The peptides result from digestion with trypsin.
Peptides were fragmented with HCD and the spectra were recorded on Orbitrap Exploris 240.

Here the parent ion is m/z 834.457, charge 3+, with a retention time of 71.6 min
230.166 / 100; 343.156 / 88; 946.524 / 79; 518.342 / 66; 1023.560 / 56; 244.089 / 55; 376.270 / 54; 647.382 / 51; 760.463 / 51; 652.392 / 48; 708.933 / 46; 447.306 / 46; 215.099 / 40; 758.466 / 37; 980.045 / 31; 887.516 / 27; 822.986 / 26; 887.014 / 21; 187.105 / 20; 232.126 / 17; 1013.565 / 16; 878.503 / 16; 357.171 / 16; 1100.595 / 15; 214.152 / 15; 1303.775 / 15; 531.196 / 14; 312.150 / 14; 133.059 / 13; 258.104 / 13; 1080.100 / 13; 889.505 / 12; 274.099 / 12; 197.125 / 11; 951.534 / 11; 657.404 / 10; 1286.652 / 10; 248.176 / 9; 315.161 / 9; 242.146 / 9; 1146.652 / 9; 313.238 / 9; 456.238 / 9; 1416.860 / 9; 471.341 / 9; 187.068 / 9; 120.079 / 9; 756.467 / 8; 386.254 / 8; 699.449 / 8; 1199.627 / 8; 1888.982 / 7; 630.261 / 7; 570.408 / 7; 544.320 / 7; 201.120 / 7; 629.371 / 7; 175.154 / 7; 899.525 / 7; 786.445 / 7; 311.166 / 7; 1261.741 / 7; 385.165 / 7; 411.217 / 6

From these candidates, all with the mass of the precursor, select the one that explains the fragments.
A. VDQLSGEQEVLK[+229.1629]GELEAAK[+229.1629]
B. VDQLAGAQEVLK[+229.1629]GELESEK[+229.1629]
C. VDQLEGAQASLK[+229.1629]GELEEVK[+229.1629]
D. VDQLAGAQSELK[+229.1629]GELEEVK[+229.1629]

VDQLSGEQEVLK[+229.1629]GELEAAK[+229.1629], labeled A. Matched b and y ions per candidate: 21 for A, 6 for B, 6 for C and 6 for D.

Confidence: 99%
Matched peaks: [(376.270, "y1+"), (447.306, "y2+"), (518.342, "y3+"), (647.382, "y4+"), (760.463, "y5+"), (889.505, "y6+"), (946.524, "y7+"), (1303.775, "y8+"), (652.392, "y8++"), (1416.860, "y9+"), (708.933, "y9++"), (758.466, "y10++"), (822.986, "y11++"), (887.014, "y12++"), (951.534, "y13++"), (980.045, "y14++"), (1023.560, "y15++"), (1080.100, "y16++"), (215.099, "b2+"), (343.156, "b3+"), (456.238, "b4+"), (629.371, "y4-H2O+"), (878.503, "y12-NH3++"), (187.105, "a2+"), (315.161, "a3+"), (187.068, "int GE"), (201.120, "int LS"), (214.152, "int QL-CO"), (242.146, "int QL"), (244.089, "int DQ"), (258.104, "int EQ"), (274.099, "int SGE"), (357.171, "int DQL"), (471.341, "int LK[+229.1629]"), (544.320, "int K[+229.1629]GE"), (570.408, "int VLK[+229.1629]"), (657.404, "int LK[+229.1629]GE"), (699.449, "int EVLK[+229.1629]"), (230.166, "cleaved tag"), (887.516, "y12++ iso1")]